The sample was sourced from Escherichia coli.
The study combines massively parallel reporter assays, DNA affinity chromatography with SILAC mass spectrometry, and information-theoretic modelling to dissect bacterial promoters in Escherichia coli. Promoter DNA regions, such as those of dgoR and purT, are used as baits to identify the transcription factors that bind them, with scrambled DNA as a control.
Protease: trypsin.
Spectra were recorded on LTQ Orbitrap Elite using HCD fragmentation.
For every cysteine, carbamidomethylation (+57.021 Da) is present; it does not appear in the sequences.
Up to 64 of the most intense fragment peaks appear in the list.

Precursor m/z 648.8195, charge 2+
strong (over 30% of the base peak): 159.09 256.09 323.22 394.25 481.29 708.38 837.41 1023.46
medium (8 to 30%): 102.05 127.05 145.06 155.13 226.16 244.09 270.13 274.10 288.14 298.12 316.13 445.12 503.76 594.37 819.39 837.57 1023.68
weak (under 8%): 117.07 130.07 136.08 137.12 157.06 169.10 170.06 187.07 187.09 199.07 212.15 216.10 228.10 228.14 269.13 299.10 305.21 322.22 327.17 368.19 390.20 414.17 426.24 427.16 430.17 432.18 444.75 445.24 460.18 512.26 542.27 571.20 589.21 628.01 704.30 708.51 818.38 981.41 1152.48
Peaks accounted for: 155.13 y1 +K(+8), 226.16 y2 +A, 323.22 y3 +P, 394.25 y4 +A, 481.29 y5 +S, 594.37 y6 +L, 145.06 b2 +GS, 274.10 b3 +E, 137.12 y1-H2O, 305.21 y3-H2O, 503.76 y9-NH3 2+, 127.05 b2-H2O, 256.09 b3-H2O, 117.07 a2, 169.10 AP internal, 216.10 EN-CO internal, 228.14 NL internal, 244.09 EN internal, 288.14 EW-CO internal, 298.12 EW-H2O internal, 316.13 EW internal, 430.17 WEN internal, 102.05 E immonium, 159.09 W immonium
Hits:
  GSEWENLSAPAK(+8), probability 99%
Share of listed intensity explained: 58%
Neutral mass: 1295.624 Da